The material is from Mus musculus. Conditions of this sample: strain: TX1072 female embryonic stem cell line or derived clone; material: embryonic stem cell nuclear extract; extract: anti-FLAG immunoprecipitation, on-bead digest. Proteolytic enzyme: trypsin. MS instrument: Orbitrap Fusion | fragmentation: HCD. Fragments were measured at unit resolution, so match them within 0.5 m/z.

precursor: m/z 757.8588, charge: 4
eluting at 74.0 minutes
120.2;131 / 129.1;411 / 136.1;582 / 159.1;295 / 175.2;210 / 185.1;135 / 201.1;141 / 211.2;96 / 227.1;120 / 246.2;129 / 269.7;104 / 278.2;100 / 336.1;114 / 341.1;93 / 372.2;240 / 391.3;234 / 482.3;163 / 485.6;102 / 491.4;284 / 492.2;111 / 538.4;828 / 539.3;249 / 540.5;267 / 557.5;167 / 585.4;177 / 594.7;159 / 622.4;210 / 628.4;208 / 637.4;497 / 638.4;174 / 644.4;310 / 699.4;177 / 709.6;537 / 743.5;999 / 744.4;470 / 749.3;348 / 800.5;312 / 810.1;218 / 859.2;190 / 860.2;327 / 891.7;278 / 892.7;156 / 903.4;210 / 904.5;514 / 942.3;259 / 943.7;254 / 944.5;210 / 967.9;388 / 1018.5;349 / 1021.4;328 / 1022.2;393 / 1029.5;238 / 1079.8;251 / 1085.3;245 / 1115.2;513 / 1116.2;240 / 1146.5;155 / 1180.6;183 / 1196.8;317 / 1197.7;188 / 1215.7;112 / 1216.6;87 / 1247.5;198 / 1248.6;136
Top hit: KFTRLPEEEFGHFYTQDCYVFLCR
Estimated probability: 99%
Modifications: none; Chemical formula: C140H198N34O38S2; Theoretical neutral mass: 3027.4048 Da; Bond coverage: 13 of 23; Taxon: Mus musculus; Measured neutral mass: 3027.406 Da; Order not shown by the fragments: F2-P6, E7-F13
Annotated peaks:
120.2 Imm-F
136.1 Imm-Y
175.2 y1
269.7 y4^2
278.2 y2
372.2 b6^2
391.3 y3
538.4 y4
539.3 y4 13C
540.5 b13^3
628.4 b5-H2O or b15^3
637.4 y5
638.4 y5 13C
709.6 b17^3
743.5 b6
744.4 b6 13C
800.5 y6
810.1 b13^2
891.7 b14^2
903.4 y7
942.3 b15^2
967.9 y23^3
1018.5 y8
1115.2 b18^2
1146.5 y9
1196.8 b19^2
1247.5 y10